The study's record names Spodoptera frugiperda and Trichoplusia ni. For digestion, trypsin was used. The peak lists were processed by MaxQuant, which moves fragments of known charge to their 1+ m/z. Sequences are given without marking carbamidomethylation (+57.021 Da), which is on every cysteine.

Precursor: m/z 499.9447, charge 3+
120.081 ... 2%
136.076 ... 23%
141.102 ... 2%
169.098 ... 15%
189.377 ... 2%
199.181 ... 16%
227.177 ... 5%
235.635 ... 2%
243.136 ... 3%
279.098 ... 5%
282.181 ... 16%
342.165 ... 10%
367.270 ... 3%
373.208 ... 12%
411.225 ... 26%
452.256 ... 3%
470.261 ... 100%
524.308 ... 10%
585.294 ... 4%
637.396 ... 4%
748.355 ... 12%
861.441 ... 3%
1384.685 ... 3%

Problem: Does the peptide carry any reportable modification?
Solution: No, there is none to report.

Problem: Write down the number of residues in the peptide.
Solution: Length: 13 residues.

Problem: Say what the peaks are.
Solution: {"imm Y": 136.076, "PA-CO internal": 141.102, "PA internal": 169.098, "a2": 199.181, "b2": 227.177, "y4 2+": 235.635, "LE internal": 243.136, "YD internal": 279.098, "LPA internal": 282.181, "y3": 373.208, "PALE internal": 411.225, "y4-H2O": 452.256, "y4": 470.261, "PALEI internal": 524.308, "y5": 585.294, "b6": 637.396, "y6": 748.355, "y7": 861.441}

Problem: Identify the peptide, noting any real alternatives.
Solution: {"ILPALEIYDPPEK": "confident"}

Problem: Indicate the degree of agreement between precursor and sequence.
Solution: The deviation from the calculated m/z of 499.9448 is -0.3 ppm.

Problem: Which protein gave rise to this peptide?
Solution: N-terminal kinase-like protein (LOC118275286, A0A2H1W7J0, Spodoptera frugiperda), residues 180 to 192; the same sequence is also encoded elsewhere (other genes: 1).